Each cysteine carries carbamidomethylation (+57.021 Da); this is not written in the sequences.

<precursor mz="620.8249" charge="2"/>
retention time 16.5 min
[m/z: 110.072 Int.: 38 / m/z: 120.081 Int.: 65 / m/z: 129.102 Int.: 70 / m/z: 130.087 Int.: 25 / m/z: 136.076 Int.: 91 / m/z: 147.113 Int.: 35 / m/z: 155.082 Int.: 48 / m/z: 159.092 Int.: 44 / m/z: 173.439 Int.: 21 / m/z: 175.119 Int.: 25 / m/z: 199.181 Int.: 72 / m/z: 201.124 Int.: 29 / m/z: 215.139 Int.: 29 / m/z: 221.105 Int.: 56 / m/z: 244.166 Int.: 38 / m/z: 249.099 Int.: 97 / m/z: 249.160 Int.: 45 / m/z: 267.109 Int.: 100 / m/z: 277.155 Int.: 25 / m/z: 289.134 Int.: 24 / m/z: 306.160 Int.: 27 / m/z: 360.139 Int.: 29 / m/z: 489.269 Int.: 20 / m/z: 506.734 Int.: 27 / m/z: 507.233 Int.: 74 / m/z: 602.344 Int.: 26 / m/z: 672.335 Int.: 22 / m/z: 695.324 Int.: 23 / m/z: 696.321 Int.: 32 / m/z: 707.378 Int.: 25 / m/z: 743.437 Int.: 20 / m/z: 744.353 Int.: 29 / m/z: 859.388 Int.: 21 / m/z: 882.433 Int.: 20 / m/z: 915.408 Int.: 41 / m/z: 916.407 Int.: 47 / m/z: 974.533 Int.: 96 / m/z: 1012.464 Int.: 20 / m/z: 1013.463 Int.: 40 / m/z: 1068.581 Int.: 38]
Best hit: EHPGIAFGEVGK [0.90]
Modified residues: none | Calculated mass: 1239.6248 Da | Mass error: +8.4 ppm | Matched intensity: 35% | Bond coverage: 4 of 11 | Protein's organism: Arabidopsis thaliana | Order not shown by the fragments: E1-H2, P3-I5, A6-F7, G8-G11
Annotation: 267.109 -> b2, 249.099 -> b2-H2O, 974.533 -> y10, 129.102 -> y1-H2O, 120.081 -> imm. F, 110.072 -> imm. H, 147.113 -> y1, 707.378 -> y7, 130.087 -> y1-NH3, 489.269 -> y5

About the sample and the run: Taxon: Arabidopsis thaliana. Anti-FLAG affinity purification of Pol V from T87 cells, anion exchange, filter-aided urea/IAA processing, trypsin digestion; C18 nanoLC 60 min gradient, Q Exactive data-dependent top 10 HCD. Experimental condition: strain: T87 cell line; material: cultured cells; genotype: stably expressing 3xFLAG-10xHis-NRPE1 and GFP; extract: anti-FLAG affinity purified Pol V complex; medium: JPL3 medium. The digesting enzyme was trypsin. Peptides were fragmented with HCD and the spectra were recorded on Q Exactive.